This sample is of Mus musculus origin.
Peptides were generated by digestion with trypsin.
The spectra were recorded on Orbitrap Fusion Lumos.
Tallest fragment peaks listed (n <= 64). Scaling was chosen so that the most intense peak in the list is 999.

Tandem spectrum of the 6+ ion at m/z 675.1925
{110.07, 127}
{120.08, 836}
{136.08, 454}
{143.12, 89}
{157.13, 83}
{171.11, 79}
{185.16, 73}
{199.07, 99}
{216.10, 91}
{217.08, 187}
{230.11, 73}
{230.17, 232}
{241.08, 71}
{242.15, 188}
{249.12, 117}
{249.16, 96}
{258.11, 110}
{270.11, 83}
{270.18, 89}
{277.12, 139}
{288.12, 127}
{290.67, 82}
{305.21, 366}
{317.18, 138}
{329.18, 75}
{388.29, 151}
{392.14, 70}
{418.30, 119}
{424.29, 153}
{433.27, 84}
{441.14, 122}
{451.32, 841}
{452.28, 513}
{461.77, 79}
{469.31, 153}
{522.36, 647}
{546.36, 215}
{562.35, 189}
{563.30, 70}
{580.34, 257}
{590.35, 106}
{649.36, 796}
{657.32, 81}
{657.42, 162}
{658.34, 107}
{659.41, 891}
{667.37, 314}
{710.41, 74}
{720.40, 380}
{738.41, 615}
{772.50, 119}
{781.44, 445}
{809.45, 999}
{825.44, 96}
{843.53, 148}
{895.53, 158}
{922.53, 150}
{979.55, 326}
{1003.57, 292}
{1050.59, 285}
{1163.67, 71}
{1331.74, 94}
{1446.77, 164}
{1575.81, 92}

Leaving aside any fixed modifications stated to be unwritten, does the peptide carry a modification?
Yes. Modification list: a TMTpro tag on the N-terminus, carbamidomethylation on C27 and a TMTpro tag on K32.

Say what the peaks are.
451.32 → y_1 +K[TMTpro]
522.36 → y_2 +A
659.41 → y_3 +H
772.50 → y_4 +I
843.53 → y_5 +A
1003.57 → y_6 +C[Carbamidomethyl]
1331.74 → y_9 +TNL
1446.77 → y_10 +D
1575.81 → y_11 +E
452.28 → b_1 +[TMTpro]-F
580.34 → b_2 +Q
667.37 → b_3 +S
738.41 → b_4 +A
809.45 → b_5 +A
922.53 → b_6 +I
979.55 → b_7 +G
1050.59 → b_8 +A
1163.67 → b_9 +L
649.36 → b_3-H2O
720.40 → b_4-H2O
424.29 → a_1
710.41 → a_4
143.12 → int. IG-CO
171.11 → int. IG
199.07 → int. SE-H2O
216.10 → int. QS
217.08 → int. SE
230.11 → int. SAA
242.15 → int. LQ
249.12 → int. FE-CO
258.11 → int. QE
270.11 → int. EAS-H2O
270.18 → int. LVG
277.12 → int. FE
288.12 → int. EAS
329.18 → int. TNL
392.14 → int. FED
110.07 → imm. H
120.08 → imm. F
136.08 → imm. Y
305.21 → intact tag

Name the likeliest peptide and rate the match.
{"[TMTpro]-FQSAAIGALQEASEAYLVGLFEDTNLC[Carbamidomethyl]AIHAK[TMTpro]": "near certain"}

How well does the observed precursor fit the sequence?
The calculated m/z comes out at 675.1925, for an error of -0.1 ppm.